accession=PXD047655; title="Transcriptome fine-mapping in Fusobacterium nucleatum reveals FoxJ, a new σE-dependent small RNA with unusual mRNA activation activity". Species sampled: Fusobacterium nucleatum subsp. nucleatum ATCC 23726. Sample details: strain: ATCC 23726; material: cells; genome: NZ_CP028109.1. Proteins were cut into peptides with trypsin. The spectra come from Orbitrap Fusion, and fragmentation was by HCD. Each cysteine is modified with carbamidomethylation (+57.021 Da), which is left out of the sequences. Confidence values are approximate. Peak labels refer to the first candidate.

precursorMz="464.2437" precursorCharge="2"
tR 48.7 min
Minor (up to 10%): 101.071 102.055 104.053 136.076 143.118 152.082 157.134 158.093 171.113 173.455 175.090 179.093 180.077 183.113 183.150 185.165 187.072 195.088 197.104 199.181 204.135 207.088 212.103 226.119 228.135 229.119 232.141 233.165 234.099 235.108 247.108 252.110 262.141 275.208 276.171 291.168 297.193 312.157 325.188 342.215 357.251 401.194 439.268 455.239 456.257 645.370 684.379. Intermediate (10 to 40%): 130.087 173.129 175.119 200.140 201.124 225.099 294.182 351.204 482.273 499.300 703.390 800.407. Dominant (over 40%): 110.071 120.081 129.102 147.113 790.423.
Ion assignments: y1 = 175.119 | y5 = 499.300 | y7 = 703.390 | y8 = 790.423 | b2 = 225.099 | y1-NH3 = 158.093 | y5-NH3 = 482.273 | b2-H2O = 207.088 | a2 = 197.104 | p-H2O^2 = 455.239 | int. GI-CO = 143.118 | int. GI = 171.113 | int. PGG = 212.103 | int. GGI = 228.135 | int. PGGI = 325.188 | imm H = 110.071 | imm F = 120.081
Peptide call: HSGFPGGIR - strong
PTMs: none | Formula: C41H62N14O11 | Calculated mass: 926.4722 Da | Precursor mass error: +0.6 ppm | Backbone bonds with an ion: 4 of 8 | Protein: Large ribosomal subunit protein uL13 (rplM, D5R9X0) | Taxon: Fusobacterium nucleatum | Neutral mass: 926.473 Da | Cleavage: one end was not made by the enzyme | Order not fixed by the main ion series: G3-F4, P5-I8